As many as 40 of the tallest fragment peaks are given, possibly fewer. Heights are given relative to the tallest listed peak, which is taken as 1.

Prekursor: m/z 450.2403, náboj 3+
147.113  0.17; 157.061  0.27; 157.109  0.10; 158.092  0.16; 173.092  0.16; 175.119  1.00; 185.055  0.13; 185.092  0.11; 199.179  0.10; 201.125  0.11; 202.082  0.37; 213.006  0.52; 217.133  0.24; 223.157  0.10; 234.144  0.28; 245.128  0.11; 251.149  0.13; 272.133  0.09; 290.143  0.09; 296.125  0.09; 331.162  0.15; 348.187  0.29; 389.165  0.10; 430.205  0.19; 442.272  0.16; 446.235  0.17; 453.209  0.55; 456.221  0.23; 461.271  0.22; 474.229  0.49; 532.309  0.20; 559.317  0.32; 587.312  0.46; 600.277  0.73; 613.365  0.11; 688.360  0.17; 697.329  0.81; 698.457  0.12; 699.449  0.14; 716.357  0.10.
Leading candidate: RDTTLETALNSK
Estimated confidence: 99%
Other candidates: n/a
Modifications: none | Elemental formula: C55H97N17O22 | Theoretical neutral mass: 1347.6994 Da | Precursor error: -0.2 ppm | Intensity explained: 33% | Bonds covered: 9 of 11 | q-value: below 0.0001 | Residues the ladder does not order: R1-D2
Identified fragments: 147.113 (y1) | 234.144 (y2) | 272.133 (b2) | 331.162 (y3-NH3) | 348.187 (y3) | 446.235 (a4) | 456.221 (b4-H2O) | 461.271 (y4) | 474.229 (b4) | 532.309 (y5) | 559.317 (a5) | 587.312 (b5) | 688.360 (a6) | 716.357 (b6)

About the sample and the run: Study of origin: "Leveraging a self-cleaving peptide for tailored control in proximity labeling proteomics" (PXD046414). Species sampled: Homo sapiens. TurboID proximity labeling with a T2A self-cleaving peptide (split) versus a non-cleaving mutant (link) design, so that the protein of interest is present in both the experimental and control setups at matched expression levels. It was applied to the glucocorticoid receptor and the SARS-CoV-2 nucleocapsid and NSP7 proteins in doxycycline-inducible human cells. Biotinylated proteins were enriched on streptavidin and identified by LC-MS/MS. The sample: material: cells; extract: streptavidin pull-down of biotinylated proteins. Proteolysis was carried out with trypsin. The spectra were recorded on Q Exactive HF. The peak lists were processed by MaxQuant, which moves fragments of known charge to their 1+ m/z.